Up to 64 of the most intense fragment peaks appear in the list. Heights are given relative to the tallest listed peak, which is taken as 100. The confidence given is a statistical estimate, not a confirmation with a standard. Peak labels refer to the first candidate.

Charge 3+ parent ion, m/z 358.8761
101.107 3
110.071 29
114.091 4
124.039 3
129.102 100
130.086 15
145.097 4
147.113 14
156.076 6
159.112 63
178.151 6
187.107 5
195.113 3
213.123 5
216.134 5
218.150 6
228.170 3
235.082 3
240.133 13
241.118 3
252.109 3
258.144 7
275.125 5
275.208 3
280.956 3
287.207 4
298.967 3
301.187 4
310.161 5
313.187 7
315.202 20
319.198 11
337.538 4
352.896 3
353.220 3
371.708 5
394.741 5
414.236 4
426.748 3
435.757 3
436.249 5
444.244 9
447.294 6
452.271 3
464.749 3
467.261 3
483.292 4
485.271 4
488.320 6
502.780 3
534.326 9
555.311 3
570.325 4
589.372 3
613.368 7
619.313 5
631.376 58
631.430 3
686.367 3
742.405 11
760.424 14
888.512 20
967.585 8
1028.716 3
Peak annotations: 101.107 [K immonium] | 129.102 [y1-H2O+] | 130.086 [y1-NH3+] | 147.113 [y1+] | 159.112 [a2+] | 187.107 [b2+] | 216.134 [int SK] | 218.150 [y2+] | 228.170 [int VK] | 240.133 [int KE-H2O] | 258.144 [int KE] | 287.207 [a3+] | 301.187 [y3-H2O+] | 313.187 [int PSK] | 315.202 [b3+] | 319.198 [y3+] | 371.708 [y7-H2O++] | 414.236 [int PSKT] | 435.757 [y8-H2O++] | 436.249 [y8-NH3++] | 444.244 [b4+] | 447.294 [y4+] | 485.271 [int PSKTA] | 534.326 [y5+] | 613.368 [y6-H2O+] | 631.376 [y6+] | 742.405 [y7-H2O+] | 760.424 [y7+] | 888.512 [y8+]
Proposed peptide: SVKEPSKTAK
Match confidence: firm
Mods: none; Monoisotopic mass: 1073.6081 Da; Intensity explained: 74%; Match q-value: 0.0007; Source protein: Centrosomal protein of 78 kDa (CEP78, Q5JTW2); Organism: Homo sapiens

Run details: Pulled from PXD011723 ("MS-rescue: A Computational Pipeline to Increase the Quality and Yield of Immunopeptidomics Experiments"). Organism(s): Homo sapiens. No digest: the peptides were measured without adding a protease. The mass spectrometer used for acquisition was Orbitrap Fusion Lumos.